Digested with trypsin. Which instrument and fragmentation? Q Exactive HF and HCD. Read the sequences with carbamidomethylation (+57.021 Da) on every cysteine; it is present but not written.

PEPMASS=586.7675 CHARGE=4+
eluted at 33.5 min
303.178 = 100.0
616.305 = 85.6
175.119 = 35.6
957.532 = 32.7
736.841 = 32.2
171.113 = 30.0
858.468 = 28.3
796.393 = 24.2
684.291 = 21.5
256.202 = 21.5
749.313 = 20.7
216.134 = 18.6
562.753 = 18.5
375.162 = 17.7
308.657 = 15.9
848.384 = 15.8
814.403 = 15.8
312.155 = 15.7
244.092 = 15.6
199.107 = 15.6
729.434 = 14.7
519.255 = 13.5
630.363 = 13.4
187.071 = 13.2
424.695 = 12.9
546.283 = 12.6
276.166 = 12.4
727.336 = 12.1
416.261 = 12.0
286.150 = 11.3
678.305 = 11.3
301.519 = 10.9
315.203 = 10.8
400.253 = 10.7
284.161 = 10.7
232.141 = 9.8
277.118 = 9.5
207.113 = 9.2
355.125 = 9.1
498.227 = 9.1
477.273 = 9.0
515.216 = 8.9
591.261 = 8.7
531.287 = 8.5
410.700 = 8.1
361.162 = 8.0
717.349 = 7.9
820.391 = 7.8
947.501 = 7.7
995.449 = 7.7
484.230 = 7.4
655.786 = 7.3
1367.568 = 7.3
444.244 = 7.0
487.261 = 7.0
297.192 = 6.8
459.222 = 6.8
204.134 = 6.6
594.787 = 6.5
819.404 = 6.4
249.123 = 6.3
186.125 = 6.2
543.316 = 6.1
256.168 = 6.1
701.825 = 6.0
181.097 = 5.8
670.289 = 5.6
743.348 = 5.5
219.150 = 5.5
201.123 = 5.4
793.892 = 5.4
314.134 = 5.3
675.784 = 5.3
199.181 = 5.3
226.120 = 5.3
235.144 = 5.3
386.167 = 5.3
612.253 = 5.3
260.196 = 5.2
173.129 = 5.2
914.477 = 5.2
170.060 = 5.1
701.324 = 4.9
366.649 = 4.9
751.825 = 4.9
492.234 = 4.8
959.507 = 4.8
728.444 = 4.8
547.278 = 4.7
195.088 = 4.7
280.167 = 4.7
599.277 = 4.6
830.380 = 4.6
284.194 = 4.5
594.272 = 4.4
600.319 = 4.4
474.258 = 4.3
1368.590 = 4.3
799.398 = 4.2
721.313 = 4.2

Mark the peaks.
175.119: y1
303.178: y2
519.255: y4
616.305: y5
308.657: y5++
717.349: y6
814.403: y7
612.253: b6
749.313: b7
375.162: b7++
848.384: b8
424.695: b8++
995.449: b9
498.227: b9++
562.753: b10++
591.261: b11++
655.786: b12++
1367.568: b13
684.291: b13++
286.150: y2-NH3
599.277: y5-NH3
796.393: y7-H2O
830.380: b8-H2O
820.391: a8
171.113: internal LG
181.097: internal PT-H2O
187.071: internal EG
195.088: internal GH
199.107: internal PT
244.092: internal DQ
249.123: internal FE-CO
277.118: internal FE
314.134: internal PTD
459.222: internal YPTP

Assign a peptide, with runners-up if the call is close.
  CGSHLGHVFEGEGYPTPTDQR, near certain, 99%

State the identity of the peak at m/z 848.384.
m/z 848.384: b8, the first 8 residues (CGSHLGHV), charge 1+.

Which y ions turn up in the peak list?
y1, y2, y4, y5, y6 and y7.

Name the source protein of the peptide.
peptide-methionine (R)-S-oxide reductase (msrB, A0ABY6IHJ4), residues 100 to 120.